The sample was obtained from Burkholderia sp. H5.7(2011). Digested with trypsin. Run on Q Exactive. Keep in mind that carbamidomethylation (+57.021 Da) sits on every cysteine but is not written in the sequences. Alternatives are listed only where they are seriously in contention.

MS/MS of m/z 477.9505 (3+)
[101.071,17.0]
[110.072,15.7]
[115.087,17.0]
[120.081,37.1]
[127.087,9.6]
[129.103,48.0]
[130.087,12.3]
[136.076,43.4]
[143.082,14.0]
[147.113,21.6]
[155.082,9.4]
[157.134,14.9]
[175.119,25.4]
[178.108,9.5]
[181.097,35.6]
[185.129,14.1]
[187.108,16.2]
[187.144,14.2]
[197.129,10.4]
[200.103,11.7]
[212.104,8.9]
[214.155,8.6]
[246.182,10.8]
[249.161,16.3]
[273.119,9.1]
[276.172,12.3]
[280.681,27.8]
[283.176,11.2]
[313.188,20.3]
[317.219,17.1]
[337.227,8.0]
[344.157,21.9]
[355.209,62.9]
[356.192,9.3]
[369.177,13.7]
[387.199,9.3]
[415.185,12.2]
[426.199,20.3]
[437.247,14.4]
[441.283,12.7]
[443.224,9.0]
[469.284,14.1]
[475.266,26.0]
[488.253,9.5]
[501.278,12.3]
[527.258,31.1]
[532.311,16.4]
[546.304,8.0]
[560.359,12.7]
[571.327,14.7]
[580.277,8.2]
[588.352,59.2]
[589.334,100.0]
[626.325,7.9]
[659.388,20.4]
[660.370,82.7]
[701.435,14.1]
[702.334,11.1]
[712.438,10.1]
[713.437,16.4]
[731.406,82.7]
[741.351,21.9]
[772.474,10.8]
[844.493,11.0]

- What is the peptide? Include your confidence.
  FKQAIIAAGSQAVK
Reliability: 99%
Close rivals: nothing close

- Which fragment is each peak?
  101.071: imm(Q); 115.087: internal-AA-CO; 120.081: imm(F); 129.103: y1-H2O; 130.087: y1-NH3; 143.082: internal-AA; 147.113: y1; 157.134: internal-AI-CO; 185.129: internal-AI; 200.103: internal-QA; 246.182: y2; 273.119: internal-GSQ; 276.172: b2; 313.188: internal-QAI; 317.219: y3; 344.157: internal-AGSQ; 387.199: b3-NH3; 441.283: internal-KQAI; 475.266: b4; 532.311: y5; 560.359: a5; 571.327: b5-NH3; 588.352: b5; 589.334: y6; 660.370: y7; 701.435: b6; 731.406: y8; 772.474: b7; 844.493: y9

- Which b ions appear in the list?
  b2, b4, b5, b6 and b7.

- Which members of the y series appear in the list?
  y1, y2, y3, y5, y6, y7, y8 and y9.

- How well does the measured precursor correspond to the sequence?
  Calculation gives m/z 477.9488, hence an error of +3.6 ppm.